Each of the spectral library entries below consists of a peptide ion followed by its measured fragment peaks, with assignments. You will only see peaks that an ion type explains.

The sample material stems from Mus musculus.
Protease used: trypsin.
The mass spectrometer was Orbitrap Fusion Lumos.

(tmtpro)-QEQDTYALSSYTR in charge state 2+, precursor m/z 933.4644
136.075	408	immonium Y
158.092	115	y1-NH3
175.119	481	y1
259.140	252	y2-NH3
276.166	117	y2
305.214	227	intact tag
405.278	231	a1
433.273	532	b1
562.316	285	b2
613.294	245	y5
690.375	149	b3
726.378	139	y6
797.414	154	y7
805.401	462	b4
888.437	183	b5-H2O
906.448	400	b5
960.478	183	y8
1051.509	242	b6-H2O
1061.526	999	y9
1069.512	192	b6
1140.549	273	b7
1176.550	124	y10
1304.610	166	y11
1433.651	137	y12
Assignment confidence: high, 99%

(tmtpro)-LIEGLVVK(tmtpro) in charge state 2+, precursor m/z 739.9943
300.155	58	internal-IEG
305.214	348	intact tag
390.302	278	a1
413.238	50	internal-IEGL
418.298	999	b1
451.319	835	y1
503.387	79	a2
531.381	378	b2
550.387	515	y2
632.430	55	a3
649.456	291	y3
660.424	306	b3
717.445	269	b4
730.988	50	precursor-H2O++
762.540	79	y4
802.535	165	y5-NH3
819.560	320	y5
830.529	514	b5
929.597	544	b6
948.603	229	y6
1028.665	354	b7
1061.688	244	y7
Assignment confidence: high, 99%

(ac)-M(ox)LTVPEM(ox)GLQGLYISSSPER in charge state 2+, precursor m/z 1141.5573
175.119	92	y1
190.053	999	b1
197.128	78	internal-VP
227.102	103	internal-PE
303.137	141	b2
374.137	111	internal-PEM(ox)
384.187	64	y3-NH3
386.174	918	b3-H2O
401.214	122	y3
404.185	108	b3
431.159	42	internal-PEM(ox)G
485.243	97	b4-H2O
488.246	72	y4
544.243	75	internal-PEM(ox)GL
575.277	76	y5
662.309	245	y6
672.301	59	internal-PEM(ox)GLQ
775.395	146	y7
890.427	43	y16++
938.455	218	y8
1051.540	36	y9
1108.560	270	y10
1219.592	51	y11-NH3
1236.619	209	y11
1349.702	49	y12
1406.724	142	y13
1489.760	107	y14-CH4SO
1618.797	39	y15-CH4SO
1715.857	966	y16-CH4SO
1779.856	201	y16
Assignment confidence: high, 99%

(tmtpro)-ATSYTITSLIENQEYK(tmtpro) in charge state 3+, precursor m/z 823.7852
136.076	108	immonium Y
215.139	71	internal-TI
305.214	180	intact tag
372.151	54	internal-ENQ
376.251	121	b1
451.320	581	y1
477.298	71	b2
564.331	156	b3
614.383	513	y2
709.382	55	b4-H2O
727.395	332	b4
743.426	273	y3
810.431	677	b5-H2O
828.442	999	b5
854.460	69	y4-NH3
871.483	124	y4
923.513	300	b6-H2O
941.526	211	b6
968.497	56	y5-NH3
985.525	97	y5
1024.563	126	b7-H2O
1042.573	272	b7
1111.595	255	b8-H2O
1114.568	131	y6
1129.602	64	b8
1224.681	110	b9-H2O
Assignment confidence: high, 99%